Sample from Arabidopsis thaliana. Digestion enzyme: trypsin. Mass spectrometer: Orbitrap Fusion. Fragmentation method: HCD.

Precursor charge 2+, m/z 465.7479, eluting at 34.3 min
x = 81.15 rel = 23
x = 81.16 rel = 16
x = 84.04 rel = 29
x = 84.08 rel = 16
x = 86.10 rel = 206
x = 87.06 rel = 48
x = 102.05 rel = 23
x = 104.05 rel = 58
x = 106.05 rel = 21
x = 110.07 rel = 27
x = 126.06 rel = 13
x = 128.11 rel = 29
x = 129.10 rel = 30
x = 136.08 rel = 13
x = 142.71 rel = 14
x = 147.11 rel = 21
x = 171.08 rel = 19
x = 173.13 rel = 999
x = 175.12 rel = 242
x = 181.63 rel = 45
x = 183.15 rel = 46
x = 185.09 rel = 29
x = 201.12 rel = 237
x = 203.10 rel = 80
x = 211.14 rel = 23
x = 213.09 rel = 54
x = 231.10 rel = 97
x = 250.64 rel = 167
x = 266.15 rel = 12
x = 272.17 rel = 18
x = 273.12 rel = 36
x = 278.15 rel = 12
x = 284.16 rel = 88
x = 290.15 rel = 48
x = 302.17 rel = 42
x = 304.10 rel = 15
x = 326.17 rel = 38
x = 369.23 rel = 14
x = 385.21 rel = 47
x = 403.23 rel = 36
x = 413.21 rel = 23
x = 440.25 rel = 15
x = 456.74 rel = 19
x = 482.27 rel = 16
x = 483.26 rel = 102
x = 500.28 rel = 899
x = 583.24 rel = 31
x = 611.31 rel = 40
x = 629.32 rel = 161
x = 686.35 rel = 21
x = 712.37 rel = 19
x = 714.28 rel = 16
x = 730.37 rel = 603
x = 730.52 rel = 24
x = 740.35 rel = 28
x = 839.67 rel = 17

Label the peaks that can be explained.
{"84.04": "E-H2O immonium", "86.10": "L/I immonium", "102.05": "E immonium", "173.13": "a2", "175.12": "y1", "183.15": "internal-PI-CO", "201.12": "b2", "203.10": "internal-TE-CO", "211.14": "internal-PI", "213.09": "internal-TE-H2O", "231.10": "internal-TE", "250.64": "y4++", "273.12": "y2-NH3", "284.16": "b3-H2O", "290.15": "y2", "302.17": "b3", "326.17": "internal-PID", "403.23": "y3", "413.21": "b4-H2O", "456.74": "parent-H2O++", "482.27": "y4-H2O", "483.26": "y4-NH3", "500.28": "y4", "611.31": "y5-H2O", "629.32": "y5", "712.37": "y6-H2O", "730.37": "y6"}

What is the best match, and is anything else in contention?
{"SLTEPIDR": "very high, 99%"}

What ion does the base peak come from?
m/z 173.13: a2, the first 2 residues (SL), charge 1+, minus CO.

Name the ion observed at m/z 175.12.
The identity of the m/z 175.12 peak is y1: the last residue (R), charge 1+.

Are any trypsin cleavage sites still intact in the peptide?
None were missed.

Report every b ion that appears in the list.
b2 and b3.